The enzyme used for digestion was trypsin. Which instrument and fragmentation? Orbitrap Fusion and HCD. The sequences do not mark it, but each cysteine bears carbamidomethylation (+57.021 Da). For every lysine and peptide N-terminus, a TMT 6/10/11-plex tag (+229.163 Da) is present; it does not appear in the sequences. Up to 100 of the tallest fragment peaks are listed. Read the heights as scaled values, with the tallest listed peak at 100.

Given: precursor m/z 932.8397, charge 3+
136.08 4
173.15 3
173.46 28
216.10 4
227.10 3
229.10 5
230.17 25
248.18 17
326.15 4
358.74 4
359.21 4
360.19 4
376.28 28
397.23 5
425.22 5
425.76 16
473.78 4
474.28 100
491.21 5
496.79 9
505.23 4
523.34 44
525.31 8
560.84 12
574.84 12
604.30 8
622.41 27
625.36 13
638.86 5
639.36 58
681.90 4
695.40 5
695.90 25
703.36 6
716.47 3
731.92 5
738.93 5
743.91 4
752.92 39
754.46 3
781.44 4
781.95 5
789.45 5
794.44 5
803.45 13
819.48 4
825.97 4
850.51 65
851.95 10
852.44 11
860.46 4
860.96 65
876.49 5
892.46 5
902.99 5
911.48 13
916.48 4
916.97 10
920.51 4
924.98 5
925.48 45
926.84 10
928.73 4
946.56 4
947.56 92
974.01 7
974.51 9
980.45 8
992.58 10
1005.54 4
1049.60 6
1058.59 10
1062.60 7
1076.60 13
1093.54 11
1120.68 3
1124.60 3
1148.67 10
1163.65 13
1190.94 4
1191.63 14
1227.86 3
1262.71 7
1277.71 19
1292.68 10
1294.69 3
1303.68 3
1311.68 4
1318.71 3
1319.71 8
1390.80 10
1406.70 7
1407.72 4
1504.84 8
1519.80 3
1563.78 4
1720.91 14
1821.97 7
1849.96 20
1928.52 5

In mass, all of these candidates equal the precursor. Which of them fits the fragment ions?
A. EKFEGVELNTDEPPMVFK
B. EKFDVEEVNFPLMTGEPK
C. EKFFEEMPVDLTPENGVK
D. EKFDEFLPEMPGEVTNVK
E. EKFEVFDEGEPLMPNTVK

A; EKFEGVELNTDEPPMVFK. Matched b and y ions: 32 for A, 5 for B, 4 for C, 6 for D and 7 for E.

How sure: 0.99
Peaks accounted for:
216.10,internal NT
227.10,internal EP
229.10,internal PM
230.17,whole tag
326.15,internal PPM
358.74,b2^2+
359.21,b1
376.28,y1
425.22,internal PPMV
425.76,y5^2+
474.28,y6^2+
496.79,b4^2+
523.34,y2
525.31,b5^2+
574.84,b6^2+
622.41,y3
639.36,b7^2+
695.90,b8^2+
716.47,b2
743.91,b9-H2O^2+
752.92,b9^2+
794.44,b10-H2O^2+
803.45,b10^2+
850.51,y5
851.95,b11-H2O^2+
852.44,b11-NH3^2+
860.96,b11^2+
916.48,b12-H2O^2+
916.97,b12-NH3^2+
925.48,b12^2+
926.84,p-H2O^3+
947.56,y6
974.01,b13^2+
974.51,b13^2+ isotope
992.58,b4
1049.60,b5
1058.59,y7-H2O
1076.60,y7
1120.68,a6
1148.67,b6
1191.63,y8
1277.71,b7
1292.68,y9
1390.80,b8
1504.84,b9
1519.80,y11
1720.91,b11
1821.97,a12
1849.96,b12